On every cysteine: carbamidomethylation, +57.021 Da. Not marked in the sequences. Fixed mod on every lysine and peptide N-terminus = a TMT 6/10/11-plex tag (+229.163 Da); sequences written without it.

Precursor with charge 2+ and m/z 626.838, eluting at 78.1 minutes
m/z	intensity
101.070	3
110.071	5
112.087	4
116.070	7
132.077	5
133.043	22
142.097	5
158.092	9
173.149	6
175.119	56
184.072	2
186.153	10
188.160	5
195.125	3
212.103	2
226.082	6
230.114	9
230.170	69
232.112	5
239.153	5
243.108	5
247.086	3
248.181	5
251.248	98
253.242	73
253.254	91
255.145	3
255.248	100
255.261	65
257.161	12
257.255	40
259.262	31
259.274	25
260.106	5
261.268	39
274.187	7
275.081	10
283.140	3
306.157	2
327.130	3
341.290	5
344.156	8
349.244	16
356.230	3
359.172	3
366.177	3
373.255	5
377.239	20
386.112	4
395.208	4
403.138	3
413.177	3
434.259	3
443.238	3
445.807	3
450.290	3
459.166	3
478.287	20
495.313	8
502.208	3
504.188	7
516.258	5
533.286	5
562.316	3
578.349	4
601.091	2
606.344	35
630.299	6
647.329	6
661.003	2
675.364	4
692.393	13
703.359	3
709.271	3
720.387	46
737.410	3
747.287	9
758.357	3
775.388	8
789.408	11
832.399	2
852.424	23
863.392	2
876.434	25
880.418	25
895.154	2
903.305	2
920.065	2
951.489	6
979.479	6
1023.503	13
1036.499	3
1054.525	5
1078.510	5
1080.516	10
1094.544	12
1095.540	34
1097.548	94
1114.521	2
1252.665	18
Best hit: FTQNCVVR
Conf.: 0.99
Mods: only the fixed ones
Elemental formula: C51[13C]4H90N15[15N]O15S
Monoisotopic mass: 1251.6597 Da
Intensity explained: 35%
Bond coverage: 7 of 7
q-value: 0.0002
Residues the ladder does not order: none
Explained peaks:
y1: 175.119
y2: 274.187
y3: 373.255
y4: 533.286
y5: 647.329
y6: 775.388
y7: 876.434
b1: 377.239
b2: 478.287
b3: 606.344
b4: 720.387
b5: 880.418
b6: 979.479
y1-NH3: 158.092
y2-NH3: 257.161
y3-NH3: 356.230
y4-NH3: 516.258
y5-NH3: 630.299
y6-NH3: 758.357
b4-NH3: 703.359
b5-NH3: 863.392
a1: 349.244
a2: 450.290
a3: 578.349
a4: 692.393
a5: 852.424
a6: 951.489
prec: 1252.665
internal-TQN: 344.156
internal-CVV: 359.172
internal-QNC: 403.138
internal-QNCV: 502.208
internal-TQNC: 504.188
immonium Q: 101.070
immonium R-NH3: 112.087
immonium C(cam): 133.043
tag ion: 230.170

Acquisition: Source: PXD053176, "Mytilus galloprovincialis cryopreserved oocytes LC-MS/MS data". The sample comes from Mytilus galloprovincialis. Conditions of this sample: material: oocytes; multiplexed conditions: seawater control, DMSO 1.5 M, ethylene glycol 1.5 M, each cryoprotectant with flash freezing or monitored slow freezing; fraction: 6. Protein cleavage by trypsin. Acquisition instrument: LTQ Orbitrap Elite.